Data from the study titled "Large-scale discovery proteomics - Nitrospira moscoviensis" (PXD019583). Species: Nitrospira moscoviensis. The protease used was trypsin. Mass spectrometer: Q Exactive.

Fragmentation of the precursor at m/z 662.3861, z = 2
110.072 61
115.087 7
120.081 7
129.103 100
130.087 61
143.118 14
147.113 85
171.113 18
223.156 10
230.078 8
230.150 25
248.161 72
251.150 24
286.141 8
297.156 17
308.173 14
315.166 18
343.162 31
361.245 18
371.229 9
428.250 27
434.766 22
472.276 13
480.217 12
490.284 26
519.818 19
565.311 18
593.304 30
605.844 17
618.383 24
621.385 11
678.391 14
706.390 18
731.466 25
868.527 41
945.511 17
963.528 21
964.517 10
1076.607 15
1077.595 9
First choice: IGDGIHLKEITK
Est. probability: 99%
Alternative assignments: none found
Mods: none
Formula: C59H102N16O18
Monoisotopic mass: 1322.7558 Da
Error: +1.4 ppm
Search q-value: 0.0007
Protein: Large ribosomal subunit protein bL25 (rplY, A0A0K2G7Z5)
Protein's organism: Nitrospira moscoviensis
Peak assignments:
- 110.072: Imm-H
- 129.103: y(1)-H2O+
- 130.087: y(1)-NH3+
- 143.118: a(2)+
- 147.113: y(1)+
- 171.113: b(2)+
- 223.156: int IH-CO
- 230.078: int GDG
- 230.150: y(2)-H2O+
- 248.161: y(2)+
- 251.150: int IH
- 286.141: b(3)+
- 297.156: b(6)++
- 308.173: int GIH
- 315.166: a(4)+
- 343.162: b(4)+
- 361.245: y(3)+
- 371.229: int LKE
- 434.766: y(7)++
- 472.276: y(4)-H2O+
- 490.284: y(4)+
- 519.818: y(9)++
- 565.311: a(6)+
- 593.304: b(6)+
- 605.844: y(11)++
- 618.383: y(5)+
- 678.391: a(7)+
- 706.390: b(7)+
- 731.466: y(6)+
- 868.527: y(7)+
- 945.511: b(9)-H2O+
- 963.528: b(9)+
- 1076.607: b(10)+